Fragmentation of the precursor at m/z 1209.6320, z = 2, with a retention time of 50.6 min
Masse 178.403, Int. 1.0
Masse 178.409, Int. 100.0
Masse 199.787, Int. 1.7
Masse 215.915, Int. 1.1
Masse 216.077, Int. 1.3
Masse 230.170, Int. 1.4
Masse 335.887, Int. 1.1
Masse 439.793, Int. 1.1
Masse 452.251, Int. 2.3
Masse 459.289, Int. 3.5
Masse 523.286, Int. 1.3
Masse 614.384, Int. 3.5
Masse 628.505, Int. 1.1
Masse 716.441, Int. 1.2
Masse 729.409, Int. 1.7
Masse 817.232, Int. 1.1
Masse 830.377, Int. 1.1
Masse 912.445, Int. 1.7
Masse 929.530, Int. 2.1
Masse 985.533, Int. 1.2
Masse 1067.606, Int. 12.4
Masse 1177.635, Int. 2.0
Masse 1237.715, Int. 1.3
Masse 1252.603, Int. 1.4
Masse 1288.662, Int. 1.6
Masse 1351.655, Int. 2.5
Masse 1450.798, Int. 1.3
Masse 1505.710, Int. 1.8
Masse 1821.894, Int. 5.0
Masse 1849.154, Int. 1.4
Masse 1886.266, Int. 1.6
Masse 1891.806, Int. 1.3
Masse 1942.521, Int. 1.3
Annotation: 614.384 y2 +YK[+304.2071] | 729.409 y3 +D | 1067.606 y7 | 1237.715 y9 +AV | 452.251 b1 +[+304.2071]-M[+15.9949] | 523.286 b2 +A | 912.445 b5 +PYQ[+0.9840] | 1351.655 b10 | 459.289 b2-CH4SO | 1177.635 prec-CH4SO++
Putative peptide: [+304.2071]-M[+15.9949]APYQ[+0.9840]GPDAVPGALDYK[+304.2071]
Chance of being right: 95%
PTMs: a TMTpro tag on the N-terminus, oxidation on M1, deamidation on Q5 and a TMTpro tag on K17 | Calculated monoisotopic mass: 2417.2434 Da | Order not shown by the fragments: P3-Q5, G6-D8, A9-V10, P11-L14, Y16-K17

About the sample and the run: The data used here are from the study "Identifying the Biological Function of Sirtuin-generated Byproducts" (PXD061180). The specimen is from Homo sapiens. The sample: strain: HCT116; material: cell lysate; extract: soluble fraction after 48-58 °C heat gradient; multiplexed treatments: water control, O-acetyl-ADP-ribose, ADP-ribose, nicotinamide, NAD, AMP (1 mM each). Digestion protease: trypsin. Mass spectrometer: Orbitrap Fusion Lumos. Fragmentation method: HCD.